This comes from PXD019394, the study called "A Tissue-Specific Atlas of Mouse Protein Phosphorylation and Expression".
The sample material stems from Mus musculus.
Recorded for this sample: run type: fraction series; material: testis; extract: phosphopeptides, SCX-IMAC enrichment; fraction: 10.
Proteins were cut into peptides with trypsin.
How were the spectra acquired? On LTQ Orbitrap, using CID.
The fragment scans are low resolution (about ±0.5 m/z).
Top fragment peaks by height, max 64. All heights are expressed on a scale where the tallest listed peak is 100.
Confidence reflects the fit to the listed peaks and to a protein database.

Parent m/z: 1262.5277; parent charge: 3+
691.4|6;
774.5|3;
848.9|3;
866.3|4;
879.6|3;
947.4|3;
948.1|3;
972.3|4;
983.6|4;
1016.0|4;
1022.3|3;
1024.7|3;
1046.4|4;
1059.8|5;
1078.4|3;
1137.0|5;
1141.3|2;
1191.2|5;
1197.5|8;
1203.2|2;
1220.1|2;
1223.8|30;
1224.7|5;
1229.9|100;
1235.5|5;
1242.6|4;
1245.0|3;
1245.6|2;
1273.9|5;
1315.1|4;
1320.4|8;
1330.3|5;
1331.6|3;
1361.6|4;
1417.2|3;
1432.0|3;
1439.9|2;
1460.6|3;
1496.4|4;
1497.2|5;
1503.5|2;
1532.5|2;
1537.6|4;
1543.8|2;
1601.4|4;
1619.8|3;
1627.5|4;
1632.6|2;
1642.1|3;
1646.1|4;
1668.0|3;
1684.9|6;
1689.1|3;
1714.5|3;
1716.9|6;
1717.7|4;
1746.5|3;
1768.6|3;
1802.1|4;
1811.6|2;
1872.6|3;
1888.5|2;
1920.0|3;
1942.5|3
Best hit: NHTPM[+15.9949]VINS[+79.9663]DT[+79.9663]DEEEEEEEEEVSAALTLAHLK
Confidence: more likely than not, 75%
Lower-ranked matches: NHT[+79.9663]PM[+15.9949]VINS[+79.9663]DTDEEEEEEEEEVSAALTLAHLK (less likely, 10%); NHT[+79.9663]PM[+15.9949]VINSDT[+79.9663]DEEEEEEEEEVSAALTLAHLK (less likely, 5%)
These differ only in where the modification sits.
Ion assignments (best match): 1229.9 -> parent-H3PO4(3+) | 1646.1 -> b29-H3PO4(2+) | 1432.0 -> y24(2+) | 1078.4 -> y19(2+) | 1460.6 -> b24(2+) | 1619.8 -> y28-H3PO4(2+) | 1888.5 -> b15 | 1532.5 -> b13-H3PO4 | 1503.5 -> b26-H3PO4(2+)